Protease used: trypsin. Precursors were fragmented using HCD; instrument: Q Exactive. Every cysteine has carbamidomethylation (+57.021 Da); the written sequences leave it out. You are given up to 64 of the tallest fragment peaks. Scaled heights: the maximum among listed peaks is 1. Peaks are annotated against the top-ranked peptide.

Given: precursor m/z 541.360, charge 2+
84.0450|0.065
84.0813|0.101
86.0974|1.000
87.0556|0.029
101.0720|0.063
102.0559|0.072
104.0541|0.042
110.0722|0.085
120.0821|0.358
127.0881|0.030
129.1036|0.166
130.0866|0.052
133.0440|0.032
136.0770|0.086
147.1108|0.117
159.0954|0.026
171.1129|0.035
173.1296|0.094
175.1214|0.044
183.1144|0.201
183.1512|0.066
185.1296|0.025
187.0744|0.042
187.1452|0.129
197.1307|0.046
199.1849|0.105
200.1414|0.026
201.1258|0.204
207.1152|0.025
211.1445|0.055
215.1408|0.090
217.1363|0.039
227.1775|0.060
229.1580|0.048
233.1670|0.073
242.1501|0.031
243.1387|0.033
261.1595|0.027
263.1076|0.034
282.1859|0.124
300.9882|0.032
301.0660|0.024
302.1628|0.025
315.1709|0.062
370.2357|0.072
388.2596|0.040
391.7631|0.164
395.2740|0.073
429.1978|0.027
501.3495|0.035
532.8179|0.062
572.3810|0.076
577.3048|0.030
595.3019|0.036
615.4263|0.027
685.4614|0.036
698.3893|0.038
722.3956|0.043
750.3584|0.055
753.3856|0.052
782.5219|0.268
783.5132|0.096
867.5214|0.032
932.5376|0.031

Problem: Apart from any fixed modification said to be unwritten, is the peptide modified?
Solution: No, there is none to report.

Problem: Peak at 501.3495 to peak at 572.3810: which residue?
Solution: Observed 71.0315, residue mass 71.0371, matched to alanine (A).

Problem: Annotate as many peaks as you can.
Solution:
147.1108 → y1 +K
388.2596 → y3 +LQ
501.3495 → y4 +L
572.3810 → y5 +A
685.4614 → y6 +L
782.5219 → y7 +P
391.7631 → y7 2+
201.1258 → b2 +VT
129.1036 → y1-H2O
130.0866 → y1-NH3
183.1144 → b2-H2O
282.1859 → b3-H2O
173.1296 → a2
183.1512 → internal PL-CO
185.1296 → internal LA
197.1307 → internal VP
211.1445 → internal PL
227.1775 → internal LL
242.1501 → internal LQ
84.0450 → imm. Q-NH3
84.0813 → imm. K-NH3
86.0974 → imm. L/I
101.0720 → imm. Q

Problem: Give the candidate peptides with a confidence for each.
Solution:
1) VTVPLALLQK	almost certain, 99%

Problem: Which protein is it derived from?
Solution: Lysine-specific histone demethylase 2 (KDM1B, Q8NB78), residues 625 to 634.

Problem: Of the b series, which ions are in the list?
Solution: b2.

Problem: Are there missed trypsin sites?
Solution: Count: 0.

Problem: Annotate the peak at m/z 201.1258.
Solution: Peak m/z 201.1258 -> b2: the first 2 residues (VT), charge 1+.